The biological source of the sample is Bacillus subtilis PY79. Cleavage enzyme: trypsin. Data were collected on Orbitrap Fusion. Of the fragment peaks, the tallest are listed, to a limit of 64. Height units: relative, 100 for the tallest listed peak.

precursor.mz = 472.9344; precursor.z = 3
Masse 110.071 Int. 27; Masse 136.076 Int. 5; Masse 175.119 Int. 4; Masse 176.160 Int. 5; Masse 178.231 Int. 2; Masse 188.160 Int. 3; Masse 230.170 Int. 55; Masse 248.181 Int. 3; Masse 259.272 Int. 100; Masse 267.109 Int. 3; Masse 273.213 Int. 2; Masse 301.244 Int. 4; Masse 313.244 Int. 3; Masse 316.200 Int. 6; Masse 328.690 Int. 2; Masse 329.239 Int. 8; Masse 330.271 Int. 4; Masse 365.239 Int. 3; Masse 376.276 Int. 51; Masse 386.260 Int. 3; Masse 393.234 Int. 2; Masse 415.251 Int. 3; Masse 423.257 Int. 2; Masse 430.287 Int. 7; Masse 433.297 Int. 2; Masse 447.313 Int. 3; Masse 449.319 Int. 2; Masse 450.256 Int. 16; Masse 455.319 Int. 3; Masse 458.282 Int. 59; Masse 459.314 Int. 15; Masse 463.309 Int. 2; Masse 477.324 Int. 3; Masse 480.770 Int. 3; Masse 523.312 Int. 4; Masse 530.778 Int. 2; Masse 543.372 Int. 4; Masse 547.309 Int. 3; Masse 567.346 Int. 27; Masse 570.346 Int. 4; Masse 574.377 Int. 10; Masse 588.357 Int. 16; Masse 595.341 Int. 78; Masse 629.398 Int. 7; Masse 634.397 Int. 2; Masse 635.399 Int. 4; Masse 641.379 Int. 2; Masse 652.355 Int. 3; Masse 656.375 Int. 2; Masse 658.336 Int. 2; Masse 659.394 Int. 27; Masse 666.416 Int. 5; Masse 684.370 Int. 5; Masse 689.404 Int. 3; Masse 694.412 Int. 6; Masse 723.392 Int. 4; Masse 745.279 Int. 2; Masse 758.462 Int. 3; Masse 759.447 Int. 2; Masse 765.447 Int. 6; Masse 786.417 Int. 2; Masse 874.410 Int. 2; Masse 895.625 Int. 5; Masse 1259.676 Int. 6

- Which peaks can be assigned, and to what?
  [(595.341, "b3"), (458.282, "b2"), (230.170, "tag ion"), (376.276, "y1"), (110.071, "immonium H"), (567.346, "a3"), (659.394, "y4-CH4SO"), (588.357, "y3-CH4SO"), (459.314, "y2-CH4SO"), (329.239, "b1"), (430.287, "a2"), (694.412, "b4"), (765.447, "b5"), (666.416, "a4"), (523.312, "y2"), (301.244, "a1"), (723.392, "y4"), (652.355, "y3"), (267.109, "int. EH"), (758.462, "y5-CH4SO")]

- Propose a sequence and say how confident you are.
  1. [+229.1629]-VEHVAEM[+15.9949]K[+229.1629] (confident)

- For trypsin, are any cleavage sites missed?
  No, none.

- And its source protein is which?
  Homoserine kinase (thrB, P04948), residues 240 to 247.

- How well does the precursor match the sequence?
  The theoretical value, m/z 472.9356, yields a relative error of -2.4 ppm.